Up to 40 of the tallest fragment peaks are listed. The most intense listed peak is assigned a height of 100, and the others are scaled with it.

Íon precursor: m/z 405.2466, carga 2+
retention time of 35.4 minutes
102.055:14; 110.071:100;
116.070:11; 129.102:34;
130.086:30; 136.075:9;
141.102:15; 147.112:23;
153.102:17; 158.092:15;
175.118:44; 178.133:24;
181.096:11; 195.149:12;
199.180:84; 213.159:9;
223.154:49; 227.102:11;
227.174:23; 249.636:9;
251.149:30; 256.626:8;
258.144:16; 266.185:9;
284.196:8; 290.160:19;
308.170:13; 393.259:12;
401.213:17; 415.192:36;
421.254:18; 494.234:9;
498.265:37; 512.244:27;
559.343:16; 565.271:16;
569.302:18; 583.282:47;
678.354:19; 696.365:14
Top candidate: HIGLIEK, high
Modifications: none
Molecular formula: C37H64N10O10
Monoisotopic mass: 808.4807 Da
Error: -2.5 ppm
Matched intensity: 41%
Bond coverage: 4 of 6
Organism: Brugia malayi
Observed mass: 808.479 Da
Annotated peaks: y1 = 147.112, y5 = 559.343, b2 = 251.149, b3 = 308.170, b4 = 421.254, y1-H2O = 129.102, y1-NH3 = 130.086, y2-H2O = 258.144, b3-H2O = 290.160, a2 = 223.154, a4 = 393.259, int(IGL) = 284.196, imm E = 102.055, imm H = 110.071

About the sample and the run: Derived from Brugia malayi. Conditions of this sample: material: microfilariae; time: microfilariae; treatment: PNGase F deglycosylation in 18O water; extract: total tryptic peptides (no enrichment). The peptides come from proteins digested with trypsin. Mass spectrometer: Q Exactive. Fragmentation method: HCD.